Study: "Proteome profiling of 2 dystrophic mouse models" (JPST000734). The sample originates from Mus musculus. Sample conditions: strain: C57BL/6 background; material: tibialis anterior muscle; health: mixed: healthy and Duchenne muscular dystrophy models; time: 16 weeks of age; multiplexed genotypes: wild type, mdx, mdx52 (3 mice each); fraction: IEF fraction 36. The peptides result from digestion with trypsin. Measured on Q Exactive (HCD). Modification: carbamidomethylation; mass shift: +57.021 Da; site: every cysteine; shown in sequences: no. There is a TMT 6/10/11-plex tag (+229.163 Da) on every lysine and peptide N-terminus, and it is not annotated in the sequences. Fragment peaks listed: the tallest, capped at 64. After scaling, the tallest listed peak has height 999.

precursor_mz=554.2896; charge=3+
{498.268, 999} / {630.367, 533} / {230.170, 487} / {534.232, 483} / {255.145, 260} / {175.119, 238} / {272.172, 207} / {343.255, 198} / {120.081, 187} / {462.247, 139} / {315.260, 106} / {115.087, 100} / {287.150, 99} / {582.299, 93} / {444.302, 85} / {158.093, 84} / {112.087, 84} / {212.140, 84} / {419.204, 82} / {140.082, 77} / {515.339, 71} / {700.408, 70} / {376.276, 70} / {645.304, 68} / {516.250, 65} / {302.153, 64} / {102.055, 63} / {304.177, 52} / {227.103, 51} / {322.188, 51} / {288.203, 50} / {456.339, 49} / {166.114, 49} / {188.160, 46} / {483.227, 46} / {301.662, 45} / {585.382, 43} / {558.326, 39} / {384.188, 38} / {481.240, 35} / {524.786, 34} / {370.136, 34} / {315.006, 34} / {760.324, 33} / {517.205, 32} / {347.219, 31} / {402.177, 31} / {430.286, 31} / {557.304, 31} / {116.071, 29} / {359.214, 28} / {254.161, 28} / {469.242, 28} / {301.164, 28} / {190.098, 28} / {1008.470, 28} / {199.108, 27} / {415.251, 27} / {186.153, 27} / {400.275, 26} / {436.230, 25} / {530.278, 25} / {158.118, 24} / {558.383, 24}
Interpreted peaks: nothing assigned
Match: no confident match
Measured neutral mass: 1659.847 Da